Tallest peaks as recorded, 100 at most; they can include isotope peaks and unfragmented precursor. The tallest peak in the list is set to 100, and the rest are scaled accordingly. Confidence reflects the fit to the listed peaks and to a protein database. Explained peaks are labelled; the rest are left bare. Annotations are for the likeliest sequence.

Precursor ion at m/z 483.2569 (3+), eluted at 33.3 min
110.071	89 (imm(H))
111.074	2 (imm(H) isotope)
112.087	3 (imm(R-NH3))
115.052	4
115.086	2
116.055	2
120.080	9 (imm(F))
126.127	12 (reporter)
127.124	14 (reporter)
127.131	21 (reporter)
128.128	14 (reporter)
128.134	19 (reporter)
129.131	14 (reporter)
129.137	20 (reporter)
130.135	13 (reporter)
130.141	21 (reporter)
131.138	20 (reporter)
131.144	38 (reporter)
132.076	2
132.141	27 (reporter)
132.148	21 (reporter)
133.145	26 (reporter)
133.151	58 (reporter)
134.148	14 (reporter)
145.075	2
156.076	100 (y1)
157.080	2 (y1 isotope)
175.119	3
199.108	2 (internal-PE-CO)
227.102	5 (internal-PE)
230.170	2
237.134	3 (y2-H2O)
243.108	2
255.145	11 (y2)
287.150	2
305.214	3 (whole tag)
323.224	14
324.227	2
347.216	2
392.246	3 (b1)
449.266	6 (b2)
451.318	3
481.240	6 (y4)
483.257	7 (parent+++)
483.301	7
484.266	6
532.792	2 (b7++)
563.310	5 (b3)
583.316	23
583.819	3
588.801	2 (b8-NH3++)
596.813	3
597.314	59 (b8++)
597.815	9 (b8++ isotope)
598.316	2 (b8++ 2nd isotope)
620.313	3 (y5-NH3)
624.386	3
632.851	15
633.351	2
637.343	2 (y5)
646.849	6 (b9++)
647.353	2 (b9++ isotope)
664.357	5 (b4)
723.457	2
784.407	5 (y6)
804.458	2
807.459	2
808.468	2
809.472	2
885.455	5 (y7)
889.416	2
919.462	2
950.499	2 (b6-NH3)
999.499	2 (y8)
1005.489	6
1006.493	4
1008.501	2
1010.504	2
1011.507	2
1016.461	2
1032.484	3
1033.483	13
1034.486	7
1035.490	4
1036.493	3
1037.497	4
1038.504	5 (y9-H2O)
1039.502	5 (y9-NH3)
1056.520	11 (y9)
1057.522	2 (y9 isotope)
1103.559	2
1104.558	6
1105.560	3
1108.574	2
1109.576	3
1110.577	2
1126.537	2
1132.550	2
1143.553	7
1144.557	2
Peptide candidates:
1. [+304.2071]-SGNTFRPEVH 99%
Theoretical neutral mass: 1446.7540 Da
Precursor error: -3.5 ppm
Share of listed intensity explained: 79%
Observed mass: 1446.749 Da
Termini: one end was not made by the enzyme
Residues the ladder does not order: none

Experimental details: The sample was taken from Homo sapiens. The protease here was trypsin. Acquisition: HCD on Orbitrap Exploris 480.